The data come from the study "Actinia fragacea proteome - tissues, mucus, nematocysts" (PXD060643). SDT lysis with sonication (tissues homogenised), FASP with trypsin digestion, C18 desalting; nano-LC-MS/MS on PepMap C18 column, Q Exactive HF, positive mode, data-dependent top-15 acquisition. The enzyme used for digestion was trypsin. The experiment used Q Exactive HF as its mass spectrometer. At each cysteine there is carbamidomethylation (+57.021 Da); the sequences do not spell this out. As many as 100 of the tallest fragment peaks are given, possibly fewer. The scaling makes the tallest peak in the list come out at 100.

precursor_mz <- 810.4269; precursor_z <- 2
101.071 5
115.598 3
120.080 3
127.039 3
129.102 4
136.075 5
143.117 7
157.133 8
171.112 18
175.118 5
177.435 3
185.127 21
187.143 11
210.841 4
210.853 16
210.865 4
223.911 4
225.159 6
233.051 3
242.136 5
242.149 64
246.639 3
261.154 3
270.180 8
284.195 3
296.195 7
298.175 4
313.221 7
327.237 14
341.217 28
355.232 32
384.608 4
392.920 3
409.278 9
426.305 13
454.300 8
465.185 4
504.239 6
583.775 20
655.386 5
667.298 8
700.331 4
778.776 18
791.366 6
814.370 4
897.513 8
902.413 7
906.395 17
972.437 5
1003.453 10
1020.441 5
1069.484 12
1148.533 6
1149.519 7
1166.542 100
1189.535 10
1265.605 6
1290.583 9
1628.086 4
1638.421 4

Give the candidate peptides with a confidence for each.
GIALVPPSAFYGADNK
Estimated probability: 99%
Close rivals: none

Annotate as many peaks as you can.
1166.54 is y11; 242.15 is b3; 355.23 is b4; 185.13 is internal-IA; 583.78 is y11^2; 171.11 is b2; 327.24 is a4; 426.31 is a5; 1069.48 is y10; 454.30 is b5; 157.13 is internal-IA-28; 667.30 is y6; 1149.52 is y11-17; 143.12 is a2; 1265.61 is y12; 1148.53 is y11-18; 504.24 is y5; 972.44 is y9; 136.08 is Y immonium; 814.37 is y7; 129.10 is y1-18; 284.20 is internal-ALV; 261.15 is y2; 120.08 is F immonium

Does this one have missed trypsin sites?
None were missed.

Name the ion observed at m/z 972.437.
Peak at m/z 972.437, assigned y9: the last 9 residues (SAFYGADNK), charge 1+.